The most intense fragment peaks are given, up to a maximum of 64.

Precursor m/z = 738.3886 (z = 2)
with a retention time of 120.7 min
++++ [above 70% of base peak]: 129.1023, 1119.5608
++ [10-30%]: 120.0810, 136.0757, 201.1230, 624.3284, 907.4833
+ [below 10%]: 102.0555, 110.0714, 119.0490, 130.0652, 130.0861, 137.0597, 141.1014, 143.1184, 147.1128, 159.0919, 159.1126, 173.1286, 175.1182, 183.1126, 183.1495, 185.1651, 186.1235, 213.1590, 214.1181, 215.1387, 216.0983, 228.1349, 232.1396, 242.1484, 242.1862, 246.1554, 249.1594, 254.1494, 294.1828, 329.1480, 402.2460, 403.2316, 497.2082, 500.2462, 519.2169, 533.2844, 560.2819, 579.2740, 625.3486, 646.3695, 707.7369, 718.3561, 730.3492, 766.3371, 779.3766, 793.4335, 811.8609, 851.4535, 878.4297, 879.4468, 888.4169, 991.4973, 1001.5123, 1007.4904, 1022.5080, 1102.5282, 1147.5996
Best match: DIKPDNFLMGLGR - moderate; else DLKPDNFLMGLGR - very low
Leucine and isoleucine cannot be told apart here.
Observed mass: 1474.763 Da
Ion assignments (first sequence): 175.12 y1; 232.14 y2; 402.25 y4; 533.28 y5; 646.37 y6; 793.43 y7; 907.48 y8; 1022.51 y9; 1119.56 y10; 560.28 y10^2+; 624.33 y11^2+; 1102.53 y10-17; 201.12 a2; 228.13 internal-GLG; 120.08 Imm-F

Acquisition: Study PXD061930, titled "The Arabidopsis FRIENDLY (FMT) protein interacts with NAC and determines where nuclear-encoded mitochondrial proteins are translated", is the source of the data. Organism(s): Arabidopsis thaliana. Experimental condition: material: seedlings; time: 8 days growth, 6 h biotin labelling; medium: liquid medium; extract: streptavidin-purified biotinylated proteins, on-bead trypsin digest. Digestion was done with trypsin. The measurements were made on Q Exactive Plus.